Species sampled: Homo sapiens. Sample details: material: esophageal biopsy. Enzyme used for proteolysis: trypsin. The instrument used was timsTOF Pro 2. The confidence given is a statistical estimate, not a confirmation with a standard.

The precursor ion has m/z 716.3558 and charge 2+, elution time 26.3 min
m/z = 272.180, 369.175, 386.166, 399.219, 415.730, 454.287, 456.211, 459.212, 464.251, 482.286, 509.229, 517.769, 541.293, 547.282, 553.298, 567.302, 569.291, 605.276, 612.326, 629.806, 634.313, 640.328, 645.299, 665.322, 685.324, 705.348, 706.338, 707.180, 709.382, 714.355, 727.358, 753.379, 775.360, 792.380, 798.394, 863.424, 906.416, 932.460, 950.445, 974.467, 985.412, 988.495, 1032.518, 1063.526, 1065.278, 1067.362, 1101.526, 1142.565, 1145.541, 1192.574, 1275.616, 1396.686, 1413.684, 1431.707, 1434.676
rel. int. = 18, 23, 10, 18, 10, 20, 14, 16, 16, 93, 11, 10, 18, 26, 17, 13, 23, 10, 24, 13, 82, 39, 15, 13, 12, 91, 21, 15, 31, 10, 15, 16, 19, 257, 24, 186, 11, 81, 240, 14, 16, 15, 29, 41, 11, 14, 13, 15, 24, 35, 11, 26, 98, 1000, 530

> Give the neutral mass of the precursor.
1430.697 Da, i.e. (m/z − 1.00728) × 2.

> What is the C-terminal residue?
Residue: arginine (R).

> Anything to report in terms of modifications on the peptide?
Yes, the peptide has cyclisation to pyroglutamate on the N-terminus.

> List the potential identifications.
  [Gln->pyro-Glu]-QKELSASASSSTPR (confidence 99%)

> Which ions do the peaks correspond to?
* 369.18 = b3
* 464.25 = b4-H2O
* 541.29 = a5
* 547.28 = y5
* 569.29 = b5
* 634.31 = y6
* 640.33 = b6
* 705.35 = y7
* 727.36 = b7
* 775.36 = y8-NH3
* 792.38 = y8
* 798.39 = b8
* 863.42 = y9
* 950.45 = y10
* 1063.53 = y11
* 1192.57 = y12
* 1431.71 = precursor

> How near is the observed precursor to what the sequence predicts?
The calculated value is m/z 716.3573, and the resulting error is -2.2 ppm.

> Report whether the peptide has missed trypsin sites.
The sequence shows 1: after K2.

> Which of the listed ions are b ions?
b3, b5, b6, b7 and b8.

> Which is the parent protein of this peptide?
BICD family-like cargo adapter 2 (BICDL2, A1A5D9), residues 469 to 482.